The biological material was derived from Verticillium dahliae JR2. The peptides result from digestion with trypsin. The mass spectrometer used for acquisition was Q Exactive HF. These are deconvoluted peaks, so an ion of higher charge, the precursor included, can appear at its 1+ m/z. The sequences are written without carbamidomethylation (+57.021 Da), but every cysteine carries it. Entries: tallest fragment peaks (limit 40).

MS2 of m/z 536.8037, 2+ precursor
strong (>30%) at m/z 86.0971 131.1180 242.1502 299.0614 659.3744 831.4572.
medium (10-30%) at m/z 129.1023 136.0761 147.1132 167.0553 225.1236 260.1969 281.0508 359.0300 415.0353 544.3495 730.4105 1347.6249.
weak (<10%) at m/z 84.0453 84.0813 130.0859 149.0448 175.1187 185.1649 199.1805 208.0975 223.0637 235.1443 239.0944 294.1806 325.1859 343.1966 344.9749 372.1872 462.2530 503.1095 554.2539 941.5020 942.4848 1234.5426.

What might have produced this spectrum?
LQTAN[+0.9840]GNILK
Assignment confidence: 0.99
Lower-ranked matches: none found

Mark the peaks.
[(84.05, "Q-NH3 immonium"), (84.08, "K-NH3 immonium"), (86.10, "L/I immonium"), (129.10, "y(1)-H2O"), (130.09, "y(1)-NH3"), (147.11, "y(1)"), (225.12, "b(2)-NH3"), (242.15, "b(2)"), (260.20, "y(2)"), (325.19, "b(3)-H2O"), (343.20, "b(3)"), (544.35, "y(5)"), (659.37, "y(6)"), (730.41, "y(7)"), (831.46, "y(8)"), (941.50, "y(9)-H2O"), (942.48, "y(9)-NH3")]

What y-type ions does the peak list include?
y1, y2, y5, y6, y7 and y8.

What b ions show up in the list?
b2 and b3.